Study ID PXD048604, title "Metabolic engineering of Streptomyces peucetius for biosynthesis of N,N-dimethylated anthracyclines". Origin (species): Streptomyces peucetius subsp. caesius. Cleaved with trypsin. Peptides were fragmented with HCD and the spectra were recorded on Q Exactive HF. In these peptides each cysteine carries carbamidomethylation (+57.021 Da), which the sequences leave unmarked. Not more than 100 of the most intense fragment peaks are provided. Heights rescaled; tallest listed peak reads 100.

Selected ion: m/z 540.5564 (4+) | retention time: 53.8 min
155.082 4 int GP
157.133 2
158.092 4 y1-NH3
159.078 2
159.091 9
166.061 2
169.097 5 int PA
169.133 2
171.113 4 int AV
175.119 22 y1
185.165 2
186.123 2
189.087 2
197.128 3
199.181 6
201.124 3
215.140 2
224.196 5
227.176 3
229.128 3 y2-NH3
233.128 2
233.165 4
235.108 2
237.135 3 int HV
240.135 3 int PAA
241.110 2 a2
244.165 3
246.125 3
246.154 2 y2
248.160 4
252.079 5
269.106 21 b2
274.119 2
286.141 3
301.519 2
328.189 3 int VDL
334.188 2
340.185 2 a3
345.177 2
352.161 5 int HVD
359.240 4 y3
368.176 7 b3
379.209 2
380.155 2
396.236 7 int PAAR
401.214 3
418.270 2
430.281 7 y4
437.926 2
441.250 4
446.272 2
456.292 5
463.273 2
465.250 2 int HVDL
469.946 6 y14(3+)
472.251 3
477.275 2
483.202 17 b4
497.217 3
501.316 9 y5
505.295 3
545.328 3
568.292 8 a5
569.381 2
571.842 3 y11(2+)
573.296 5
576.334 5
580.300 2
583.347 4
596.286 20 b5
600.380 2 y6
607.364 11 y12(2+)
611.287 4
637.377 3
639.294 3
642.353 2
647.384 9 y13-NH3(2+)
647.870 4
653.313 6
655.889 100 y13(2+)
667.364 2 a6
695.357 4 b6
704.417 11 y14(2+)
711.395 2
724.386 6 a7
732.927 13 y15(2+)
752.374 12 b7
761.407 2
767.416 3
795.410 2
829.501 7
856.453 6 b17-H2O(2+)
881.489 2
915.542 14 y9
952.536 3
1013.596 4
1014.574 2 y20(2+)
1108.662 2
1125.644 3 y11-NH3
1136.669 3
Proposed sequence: MHVDLVGPPAARPFAVAALAR (prob. 99%)
Modifications: none; Elemental formula: C98H159N29O24S; Cleavages seen: 17 of 20; Source protein: Transcription-repair-coupling factor (mfd, A0ABY6I6C4); Position in protein: 29-49; Neutral mass: 2158.196 Da